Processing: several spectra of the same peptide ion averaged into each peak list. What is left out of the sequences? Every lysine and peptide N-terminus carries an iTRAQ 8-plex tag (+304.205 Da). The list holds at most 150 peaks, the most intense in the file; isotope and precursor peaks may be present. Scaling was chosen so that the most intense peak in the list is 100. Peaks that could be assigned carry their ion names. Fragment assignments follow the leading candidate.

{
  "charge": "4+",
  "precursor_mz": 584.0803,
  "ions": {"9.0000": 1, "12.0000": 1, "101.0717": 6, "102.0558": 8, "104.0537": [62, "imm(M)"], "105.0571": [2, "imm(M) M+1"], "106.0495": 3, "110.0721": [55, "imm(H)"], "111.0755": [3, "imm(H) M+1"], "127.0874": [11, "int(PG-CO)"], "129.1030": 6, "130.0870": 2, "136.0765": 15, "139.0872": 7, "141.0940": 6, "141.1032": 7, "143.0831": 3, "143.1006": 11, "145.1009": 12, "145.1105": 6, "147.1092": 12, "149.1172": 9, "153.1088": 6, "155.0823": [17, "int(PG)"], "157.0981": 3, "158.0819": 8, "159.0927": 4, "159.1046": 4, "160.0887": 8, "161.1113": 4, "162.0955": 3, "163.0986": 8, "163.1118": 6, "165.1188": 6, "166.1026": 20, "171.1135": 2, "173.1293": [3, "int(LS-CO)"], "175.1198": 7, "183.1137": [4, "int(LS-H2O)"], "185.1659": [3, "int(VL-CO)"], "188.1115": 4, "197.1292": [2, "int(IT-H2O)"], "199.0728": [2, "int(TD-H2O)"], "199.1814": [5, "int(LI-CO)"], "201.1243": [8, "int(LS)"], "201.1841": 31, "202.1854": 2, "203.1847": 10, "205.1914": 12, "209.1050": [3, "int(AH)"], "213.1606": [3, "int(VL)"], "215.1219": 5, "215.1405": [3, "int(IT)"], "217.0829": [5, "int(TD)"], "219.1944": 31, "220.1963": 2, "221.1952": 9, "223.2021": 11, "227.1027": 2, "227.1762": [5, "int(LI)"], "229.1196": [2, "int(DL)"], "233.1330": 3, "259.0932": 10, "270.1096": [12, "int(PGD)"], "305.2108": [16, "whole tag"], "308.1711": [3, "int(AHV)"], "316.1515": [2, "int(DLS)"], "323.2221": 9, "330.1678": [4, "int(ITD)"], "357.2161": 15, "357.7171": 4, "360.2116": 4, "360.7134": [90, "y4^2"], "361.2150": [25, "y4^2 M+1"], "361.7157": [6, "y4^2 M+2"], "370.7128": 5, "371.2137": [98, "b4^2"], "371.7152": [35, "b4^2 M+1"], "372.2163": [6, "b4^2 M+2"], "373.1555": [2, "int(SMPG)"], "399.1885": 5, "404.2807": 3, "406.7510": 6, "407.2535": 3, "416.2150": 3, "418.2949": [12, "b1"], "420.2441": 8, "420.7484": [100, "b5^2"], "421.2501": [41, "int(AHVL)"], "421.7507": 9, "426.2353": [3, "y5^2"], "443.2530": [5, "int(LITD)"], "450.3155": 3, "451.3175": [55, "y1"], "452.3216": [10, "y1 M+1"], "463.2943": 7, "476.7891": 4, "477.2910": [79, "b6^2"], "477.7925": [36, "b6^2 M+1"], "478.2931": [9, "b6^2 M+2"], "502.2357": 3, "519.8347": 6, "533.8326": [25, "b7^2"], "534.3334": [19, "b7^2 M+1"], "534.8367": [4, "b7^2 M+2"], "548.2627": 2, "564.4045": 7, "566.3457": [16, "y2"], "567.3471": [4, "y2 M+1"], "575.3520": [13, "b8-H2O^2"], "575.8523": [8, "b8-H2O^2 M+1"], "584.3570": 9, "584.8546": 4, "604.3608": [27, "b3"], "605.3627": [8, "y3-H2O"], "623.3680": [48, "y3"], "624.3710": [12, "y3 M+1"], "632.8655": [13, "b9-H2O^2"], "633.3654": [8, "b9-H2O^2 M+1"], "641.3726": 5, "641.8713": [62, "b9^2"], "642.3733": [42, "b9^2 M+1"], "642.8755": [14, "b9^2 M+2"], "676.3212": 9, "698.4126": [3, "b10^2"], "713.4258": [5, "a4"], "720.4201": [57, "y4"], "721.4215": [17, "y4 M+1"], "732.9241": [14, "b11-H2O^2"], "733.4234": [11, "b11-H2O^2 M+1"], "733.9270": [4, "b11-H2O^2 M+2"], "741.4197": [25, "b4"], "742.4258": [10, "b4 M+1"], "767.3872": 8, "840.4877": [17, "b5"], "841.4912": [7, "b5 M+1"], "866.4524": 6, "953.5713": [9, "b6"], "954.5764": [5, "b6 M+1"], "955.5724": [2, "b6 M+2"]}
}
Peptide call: LDAHVLITDLSMPGDK (99%)
PTMs: only the fixed ones
Chemical formula: C89[13C]14H173N25[15N]2O31S
Explained intensity: 74%
Bonds covered: 13 of 15
Species: Escherichia coli
Residues the ladder does not order: D2-A3, T8-D9

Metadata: Sample source (organism): Escherichia coli. Tandem mass spectra were obtained by HCD.